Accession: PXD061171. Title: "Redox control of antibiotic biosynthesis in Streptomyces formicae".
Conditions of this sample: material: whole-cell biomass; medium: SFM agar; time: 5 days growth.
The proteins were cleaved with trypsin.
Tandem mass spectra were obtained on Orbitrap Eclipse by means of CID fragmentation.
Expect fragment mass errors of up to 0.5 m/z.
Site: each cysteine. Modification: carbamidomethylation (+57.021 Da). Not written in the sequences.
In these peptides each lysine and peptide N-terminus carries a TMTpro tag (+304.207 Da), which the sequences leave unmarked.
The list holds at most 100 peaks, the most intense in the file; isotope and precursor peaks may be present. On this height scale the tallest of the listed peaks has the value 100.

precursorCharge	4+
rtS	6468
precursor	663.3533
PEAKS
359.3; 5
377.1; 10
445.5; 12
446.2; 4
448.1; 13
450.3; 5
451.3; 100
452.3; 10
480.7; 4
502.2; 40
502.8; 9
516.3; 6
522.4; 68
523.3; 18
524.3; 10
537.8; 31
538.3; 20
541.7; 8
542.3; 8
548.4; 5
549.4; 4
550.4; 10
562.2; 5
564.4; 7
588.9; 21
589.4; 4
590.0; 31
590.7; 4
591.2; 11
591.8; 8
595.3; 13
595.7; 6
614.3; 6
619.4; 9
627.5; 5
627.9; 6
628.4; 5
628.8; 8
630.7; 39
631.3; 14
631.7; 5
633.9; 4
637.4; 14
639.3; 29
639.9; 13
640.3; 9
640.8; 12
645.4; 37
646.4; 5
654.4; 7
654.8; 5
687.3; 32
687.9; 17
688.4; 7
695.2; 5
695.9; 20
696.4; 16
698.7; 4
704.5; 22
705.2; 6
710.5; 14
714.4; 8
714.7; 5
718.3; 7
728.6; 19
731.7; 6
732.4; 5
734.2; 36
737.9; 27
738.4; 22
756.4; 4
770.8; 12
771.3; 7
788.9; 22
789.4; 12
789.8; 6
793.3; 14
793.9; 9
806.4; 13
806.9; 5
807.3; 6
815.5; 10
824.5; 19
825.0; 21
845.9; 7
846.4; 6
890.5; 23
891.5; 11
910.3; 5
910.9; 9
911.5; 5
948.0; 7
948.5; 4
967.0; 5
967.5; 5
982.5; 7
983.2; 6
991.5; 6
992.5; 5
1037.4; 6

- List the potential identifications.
  AADGVGDLADAITESFGSFAK
ID confidence: 99%
Could also be: n/a

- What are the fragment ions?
  y1: 451.3
y1 M+1: 452.3
y2: 522.4
y2 M+1: 523.3
b9 2+: 537.8
b3: 562.2
y8 2+: 588.9
b10 2+: 595.3
b4: 619.4
b11 2+: 630.7
b12 2+: 687.3
y10 2+: 695.9
b13 2+: 737.9
y4: 756.4
y12 2+: 788.9
y13 2+: 824.5
b7: 890.5
b7 M+1: 891.5

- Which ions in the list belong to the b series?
  b3, b4, b7, b9, b10, b11, b12 and b13.

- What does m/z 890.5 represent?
  m/z 890.5 is labelled b7, which refers to the first 7 residues (AADGVGD), charge 1+.

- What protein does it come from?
  Superoxide dismutase (KY5_2762, A0A291Q7L3), residues 96 to 116.

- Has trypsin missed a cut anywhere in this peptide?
  There are none.